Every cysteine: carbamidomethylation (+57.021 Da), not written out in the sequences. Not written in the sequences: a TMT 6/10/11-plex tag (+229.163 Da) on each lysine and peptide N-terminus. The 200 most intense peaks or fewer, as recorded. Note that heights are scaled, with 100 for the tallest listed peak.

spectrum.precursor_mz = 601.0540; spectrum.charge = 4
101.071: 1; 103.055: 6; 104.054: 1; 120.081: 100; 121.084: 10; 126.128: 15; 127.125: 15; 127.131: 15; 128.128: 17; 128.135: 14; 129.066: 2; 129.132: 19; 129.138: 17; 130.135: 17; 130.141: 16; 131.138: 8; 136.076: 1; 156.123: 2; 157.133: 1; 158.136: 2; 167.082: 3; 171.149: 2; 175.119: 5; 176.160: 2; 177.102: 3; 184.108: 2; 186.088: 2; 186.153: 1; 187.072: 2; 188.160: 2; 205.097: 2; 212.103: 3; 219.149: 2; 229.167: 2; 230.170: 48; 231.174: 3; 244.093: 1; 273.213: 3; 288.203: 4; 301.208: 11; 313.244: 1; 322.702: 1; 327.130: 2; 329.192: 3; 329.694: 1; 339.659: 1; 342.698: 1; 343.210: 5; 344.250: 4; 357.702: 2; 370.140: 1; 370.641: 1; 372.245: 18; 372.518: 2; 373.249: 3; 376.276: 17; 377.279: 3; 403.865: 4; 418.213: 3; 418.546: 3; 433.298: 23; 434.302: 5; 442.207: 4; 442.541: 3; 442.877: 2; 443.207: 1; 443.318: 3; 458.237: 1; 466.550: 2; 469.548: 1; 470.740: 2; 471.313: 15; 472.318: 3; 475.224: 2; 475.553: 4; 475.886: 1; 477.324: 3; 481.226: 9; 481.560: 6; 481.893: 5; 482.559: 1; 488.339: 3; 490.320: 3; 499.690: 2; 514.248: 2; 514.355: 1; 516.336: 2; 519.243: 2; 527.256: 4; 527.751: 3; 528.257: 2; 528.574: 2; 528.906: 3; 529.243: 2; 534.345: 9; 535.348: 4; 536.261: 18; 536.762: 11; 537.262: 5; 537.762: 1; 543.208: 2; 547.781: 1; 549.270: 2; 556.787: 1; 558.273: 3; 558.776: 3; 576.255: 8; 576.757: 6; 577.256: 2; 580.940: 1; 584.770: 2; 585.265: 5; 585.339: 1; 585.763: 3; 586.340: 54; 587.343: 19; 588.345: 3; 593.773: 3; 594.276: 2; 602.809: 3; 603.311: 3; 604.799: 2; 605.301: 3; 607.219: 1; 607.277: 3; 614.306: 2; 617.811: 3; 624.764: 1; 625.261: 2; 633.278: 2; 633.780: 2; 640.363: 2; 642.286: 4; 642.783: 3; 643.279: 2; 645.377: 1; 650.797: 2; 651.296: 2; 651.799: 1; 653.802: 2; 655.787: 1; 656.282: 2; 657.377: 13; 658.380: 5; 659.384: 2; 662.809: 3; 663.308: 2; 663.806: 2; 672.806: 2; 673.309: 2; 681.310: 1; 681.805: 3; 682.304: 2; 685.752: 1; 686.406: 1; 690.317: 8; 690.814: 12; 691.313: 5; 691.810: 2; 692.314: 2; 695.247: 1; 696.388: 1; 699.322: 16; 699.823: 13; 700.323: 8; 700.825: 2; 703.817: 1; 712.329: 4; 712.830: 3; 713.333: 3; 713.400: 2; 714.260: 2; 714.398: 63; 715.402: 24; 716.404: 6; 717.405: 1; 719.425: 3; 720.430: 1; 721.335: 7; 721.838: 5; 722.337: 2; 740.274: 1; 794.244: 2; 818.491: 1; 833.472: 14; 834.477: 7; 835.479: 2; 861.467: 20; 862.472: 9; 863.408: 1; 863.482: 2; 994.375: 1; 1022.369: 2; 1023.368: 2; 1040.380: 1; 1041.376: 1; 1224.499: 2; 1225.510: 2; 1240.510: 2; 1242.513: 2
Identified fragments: 376.276 is y1 +K | 433.298 is y2 +G | 534.345 is y3 +T | 719.425 is y5 +GQ | 818.491 is y6 +V | 672.806 is y10++ | 721.335 is y11++ +P | 301.208 is b1 +A | 372.245 is b2 +A | 471.313 is b3 +V | 586.340 is b4 +D | 657.377 is b5 +A | 714.398 is b6 +G | 861.467 is b7 +F | 516.336 is y3-H2O | 645.377 is y4-NH3 | 322.702 is y4-H2O++ | 607.277 is y9-NH3++ | 712.329 is y11-H2O++ | 696.388 is b6-H2O | 273.213 is a1 | 344.250 is a2 | 443.318 is a3 | 686.406 is a6 | 833.472 is a7 | 129.066 is int(AG) | 177.102 is int(GF-CO) | 184.108 is int(PN-CO) | 186.088 is int(GQ) | 187.072 is int(DA) | 205.097 is int(GF) | 212.103 is int(PN) | 244.093 is int(DAG) | 458.237 is int(FVPN) | 101.071 is imm. Q | 104.054 is imm. M | 120.081 is imm. F | 230.170 is whole tag | 126.128 is tag reporter | 127.125 is tag reporter | 127.131 is tag reporter | 128.128 is tag reporter | 128.135 is tag reporter | 129.132 is tag reporter | 129.138 is tag reporter | 130.135 is tag reporter | 130.141 is tag reporter | 131.138 is tag reporter | 121.084 is imm. F 13C | 231.174 is whole tag 13C | 373.249 is b2 13C | 377.279 is y1 13C | 434.302 is y2 13C | 472.318 is b3 13C | 535.348 is y3 13C | 587.343 is b4 13C | 588.345 is b4 13C2 | 658.380 is b5 13C | 659.384 is b5 13C2 | 673.309 is y10++ 13C | 712.830 is y11-H2O++ 13C | 713.333 is y11-H2O++ 13C2 | 715.402 is b6 13C | 716.404 is b6 13C2 | 717.405 is b6 13C3 | 720.430 is y5 13C | 721.838 is y11++ 13C | 722.337 is y11++ 13C2 | 834.477 is a7 13C | 835.479 is a7 13C2 | 862.472 is b7 13C | 863.482 is b7 13C2
Sequence: AAVDAGFVPNDMQVGQTGK plus a calcium ion in place of two protons (+37.947 Da), site not determined
Confidence: 90%
Close rivals: none close
Source protein: Electron transfer flavoprotein subunit alpha, mitochondrial (Etfa, Q99LC5); Position in protein: 250-268; Observed mass: 2400.187 Da

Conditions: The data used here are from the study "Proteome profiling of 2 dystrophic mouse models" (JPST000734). In terms of species, the sample is from Mus musculus. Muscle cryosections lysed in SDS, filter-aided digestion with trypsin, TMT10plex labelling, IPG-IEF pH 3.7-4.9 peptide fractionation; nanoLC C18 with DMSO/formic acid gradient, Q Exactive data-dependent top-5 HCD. Proteins were proteolysed with trypsin. The spectra come from Q Exactive, and fragmentation was by HCD.